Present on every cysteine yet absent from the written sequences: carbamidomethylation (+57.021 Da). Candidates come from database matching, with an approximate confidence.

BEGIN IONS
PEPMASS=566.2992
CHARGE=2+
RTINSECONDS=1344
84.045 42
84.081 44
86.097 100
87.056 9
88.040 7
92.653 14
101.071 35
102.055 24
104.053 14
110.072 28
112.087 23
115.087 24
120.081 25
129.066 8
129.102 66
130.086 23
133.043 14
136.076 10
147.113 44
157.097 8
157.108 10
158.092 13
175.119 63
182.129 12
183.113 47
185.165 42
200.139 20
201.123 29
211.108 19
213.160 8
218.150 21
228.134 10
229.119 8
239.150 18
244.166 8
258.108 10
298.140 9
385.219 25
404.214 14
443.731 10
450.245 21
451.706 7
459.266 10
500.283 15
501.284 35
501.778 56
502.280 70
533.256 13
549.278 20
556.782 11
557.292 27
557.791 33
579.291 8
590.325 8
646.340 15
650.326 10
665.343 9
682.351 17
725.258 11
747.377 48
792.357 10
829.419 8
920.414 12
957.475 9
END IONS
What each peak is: 175.119 y1, 450.245 y3, 579.291 y4, 650.326 y5, 747.377 y6, 501.778 y8++, 229.119 b2, 385.219 b3, 682.351 b6, 829.419 b7, 957.475 b8, 157.108 y1-H2O, 158.092 y1-NH3, 443.731 y7-NH3++, 211.108 b2-H2O, 102.055 a1, 201.123 a2, 557.292 precursor-H2O++, 557.791 precursor-NH3++, 298.140 int. PAE, 84.045 imm. E-H2O, 101.071 imm. Q, 112.087 imm. R-NH3, 120.081 imm. F, 502.280 y8++ iso1
Shortlist:
- EVRPAEFQR [0.99]
Formula: C49H78N16O15 | Precursor mass error: +0.5 ppm | Matched intensity: 45% | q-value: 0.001 | Protein match: Regucalcin (RGN, A0A671YSJ5) | Precursor neutral mass: 1130.584 Da | Order not fixed by the main ion series: none

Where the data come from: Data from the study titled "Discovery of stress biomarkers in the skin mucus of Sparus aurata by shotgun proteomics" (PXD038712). Species sampled: Sparus aurata. The sample: material: skin mucus; treatment: hypoxia. Proteins were cut into peptides with trypsin. The instrument in this experiment was Q Exactive.